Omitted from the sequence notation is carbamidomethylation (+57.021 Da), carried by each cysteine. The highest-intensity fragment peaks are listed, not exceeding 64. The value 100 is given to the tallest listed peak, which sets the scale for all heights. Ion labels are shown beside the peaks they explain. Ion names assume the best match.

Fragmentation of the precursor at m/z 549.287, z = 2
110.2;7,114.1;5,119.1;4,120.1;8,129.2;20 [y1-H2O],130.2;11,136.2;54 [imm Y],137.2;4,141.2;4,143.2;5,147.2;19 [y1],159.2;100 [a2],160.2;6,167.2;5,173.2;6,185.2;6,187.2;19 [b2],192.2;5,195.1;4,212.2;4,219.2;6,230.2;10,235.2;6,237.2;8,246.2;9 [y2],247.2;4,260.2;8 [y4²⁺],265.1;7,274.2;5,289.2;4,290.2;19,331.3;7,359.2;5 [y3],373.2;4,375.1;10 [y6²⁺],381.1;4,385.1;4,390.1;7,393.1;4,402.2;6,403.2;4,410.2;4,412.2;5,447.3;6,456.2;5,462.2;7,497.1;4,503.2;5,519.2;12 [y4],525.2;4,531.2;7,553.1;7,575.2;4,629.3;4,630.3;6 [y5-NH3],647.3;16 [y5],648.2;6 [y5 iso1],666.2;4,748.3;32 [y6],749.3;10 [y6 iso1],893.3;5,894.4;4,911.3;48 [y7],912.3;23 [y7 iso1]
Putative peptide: SVYTQCIVK
Posterior probability: 99%
Modified residues: only the fixed ones
Calculated mass: 1096.5587 Da
Intensity explained: 60%
Order not shown by the fragments: S1-V2

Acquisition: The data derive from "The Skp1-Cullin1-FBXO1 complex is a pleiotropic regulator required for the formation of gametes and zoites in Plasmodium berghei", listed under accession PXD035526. This one is from Plasmodium berghei anka. Formaldehyde-fixed parasites lysed in RIPA, anti-HA magnetic bead immunoprecipitation, on-bead urea reduction/alkylation and trypsin digestion, C18 desalting; nanoLC-ESI-MS/MS DDA on Q Exactive Plus or Orbitrap Fusion Lumos, 90 min C18 gradient. Conditions of this sample: strain: ANKA; extract: anti-HA co-immunoprecipitation. Low-resolution MS/MS; allow 0.5 m/z on fragment masses.